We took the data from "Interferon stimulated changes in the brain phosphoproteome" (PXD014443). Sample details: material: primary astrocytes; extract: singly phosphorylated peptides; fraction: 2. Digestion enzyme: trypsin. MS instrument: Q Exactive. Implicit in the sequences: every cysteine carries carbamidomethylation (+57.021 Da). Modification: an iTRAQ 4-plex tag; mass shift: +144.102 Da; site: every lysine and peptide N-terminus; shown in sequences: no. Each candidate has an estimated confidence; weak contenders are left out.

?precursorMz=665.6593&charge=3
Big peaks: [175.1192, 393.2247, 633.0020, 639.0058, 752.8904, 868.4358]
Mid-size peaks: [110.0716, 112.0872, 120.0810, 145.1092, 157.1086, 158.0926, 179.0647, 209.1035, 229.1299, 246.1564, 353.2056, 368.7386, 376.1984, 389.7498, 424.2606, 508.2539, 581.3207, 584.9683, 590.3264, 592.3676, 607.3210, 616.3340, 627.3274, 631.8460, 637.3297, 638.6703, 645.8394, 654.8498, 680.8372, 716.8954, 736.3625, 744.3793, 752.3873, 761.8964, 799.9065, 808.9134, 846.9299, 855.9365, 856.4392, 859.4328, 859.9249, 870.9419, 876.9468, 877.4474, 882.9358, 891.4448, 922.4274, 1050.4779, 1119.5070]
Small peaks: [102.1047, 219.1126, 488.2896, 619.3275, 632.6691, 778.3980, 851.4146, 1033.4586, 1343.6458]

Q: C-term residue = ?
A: It is arginine (R).

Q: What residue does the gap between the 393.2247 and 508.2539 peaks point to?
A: The gap amounts to 115.0292; the matching residue is aspartate (D) at residue mass 115.0269.

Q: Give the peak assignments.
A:
y1 175.1192
y2 246.1564
y3 393.2247
y4 508.2539
y5 607.3210
y6 736.3625
y8 922.4274
y9 1050.4779
b2 353.2056
b5 2+ 389.7498
y1-H2O 157.1086
y1-NH3 158.0926
y2-NH3 229.1299
y3-NH3 376.1984
y9-NH3 1033.4586
y10-H3PO4 1119.5070
b6-H3PO4 2+ 424.2606
b7-H3PO4 2+ 488.2896
b9-H3PO4 2+ 581.3207
b10-H3PO4 2+ 645.8394
b12-H3PO4 2+ 752.8904
prec-H3PO4 3+ 633.0020
int(FA) 219.1126
immonium H 110.0716
immonium R-NH3 112.0872
immonium F 120.0810
intact tag 145.1092

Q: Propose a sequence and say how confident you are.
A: HALRRS(ph)QGEEVDFAR
Probability correct: 0.99

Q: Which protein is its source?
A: N(G),N(G)-dimethylarginine dimethylaminohydrolase 1 (Ddah1, Q9CWS0), residues 28 to 42.